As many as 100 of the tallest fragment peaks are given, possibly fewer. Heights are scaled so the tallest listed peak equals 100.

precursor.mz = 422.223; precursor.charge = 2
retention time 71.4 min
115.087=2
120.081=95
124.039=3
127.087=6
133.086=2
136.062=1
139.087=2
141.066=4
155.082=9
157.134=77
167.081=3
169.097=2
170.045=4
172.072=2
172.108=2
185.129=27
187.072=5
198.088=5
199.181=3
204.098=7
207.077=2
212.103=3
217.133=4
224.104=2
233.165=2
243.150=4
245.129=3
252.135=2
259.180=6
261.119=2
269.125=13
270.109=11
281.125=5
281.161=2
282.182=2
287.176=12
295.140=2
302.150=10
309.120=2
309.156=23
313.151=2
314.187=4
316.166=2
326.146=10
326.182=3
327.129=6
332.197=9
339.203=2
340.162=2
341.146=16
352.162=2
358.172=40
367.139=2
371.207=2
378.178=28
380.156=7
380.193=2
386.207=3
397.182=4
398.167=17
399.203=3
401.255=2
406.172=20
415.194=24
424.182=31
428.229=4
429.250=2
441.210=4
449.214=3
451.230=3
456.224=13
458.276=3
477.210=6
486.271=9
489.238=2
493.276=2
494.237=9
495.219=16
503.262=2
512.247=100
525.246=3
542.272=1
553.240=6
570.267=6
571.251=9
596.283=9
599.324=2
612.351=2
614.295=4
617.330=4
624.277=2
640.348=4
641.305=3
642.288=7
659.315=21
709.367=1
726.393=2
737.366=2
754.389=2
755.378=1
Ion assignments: 204.098 = y2 +NA, 261.119 = y3 +G, 358.172 = y4 +P, 415.194 = y5 +G, 512.247 = y6 +P, 659.315 = y7 +F, 185.129 = b2 +AL, 332.197 = b3 +F, 429.250 = b4 +P, 486.271 = b5 +G, 640.348 = b7 +PG, 754.389 = b8 +N, 187.072 = y2-17, 340.162 = y4-18, 341.146 = y4-17, 398.167 = y5-17, 495.219 = y6-17, 642.288 = y7-17, 755.378 = y8-17, 314.187 = b3-18, 737.366 = b8-17, 157.134 = a2, 401.255 = a4, 458.276 = a5, 612.351 = a7, 726.393 = a8, 127.087 = internal PG-28, 155.082 = internal PG, 172.072 = internal GN, 212.103 = internal GPG, 217.133 = internal FP-28, 245.129 = internal FP, 252.135 = internal PGP, 269.125 = internal PGN, 302.150 = internal FPG, 309.156 = internal PGPG, 326.146 = internal GPGN, 399.203 = internal FPGP, 120.081 = imm. F
Putative peptide: ALFPGPGNA, probability 99%
Modifications: none
Molecular formula: C39H58N10O11
Calculated monoisotopic mass: 842.4287 Da
Matched intensity: 66%
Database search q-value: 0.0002
Taxon: Homo sapiens

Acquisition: Taxon: Homo sapiens. Sample conditions: material: primary tumor tissue (colon); clinical group: colorectal adenocarcinoma; extract: HLA class I peptides (W6/32 immunoprecipitation). Was there a digestion step? No, the peptides were measured without protease treatment. Instrument used: Orbitrap Ascend.